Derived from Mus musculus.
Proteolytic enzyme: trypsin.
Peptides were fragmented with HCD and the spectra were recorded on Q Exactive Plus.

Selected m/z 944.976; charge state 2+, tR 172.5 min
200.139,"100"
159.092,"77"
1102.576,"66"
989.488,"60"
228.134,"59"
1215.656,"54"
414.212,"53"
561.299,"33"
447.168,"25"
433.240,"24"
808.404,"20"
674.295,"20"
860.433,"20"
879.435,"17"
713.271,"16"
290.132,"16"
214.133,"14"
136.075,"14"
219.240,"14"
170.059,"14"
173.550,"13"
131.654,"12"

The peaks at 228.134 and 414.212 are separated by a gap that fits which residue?
It works out to 186.078, which fits tryptophan (W) (residue mass 186.079).

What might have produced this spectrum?
NIWMELLEEAVQNATK (confidence 99%)

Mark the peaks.
mz,ion
159.092,imm W
200.139,a2
228.134,b2
414.212,b3
433.240,y4
447.168,internal-WME
561.299,y5
674.295,b5
879.435,y15-NH3++
989.488,y9
1102.576,y10
1215.656,y11

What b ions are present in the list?
b2, b3 and b5.

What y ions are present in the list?
y4, y5, y9, y10 and y11.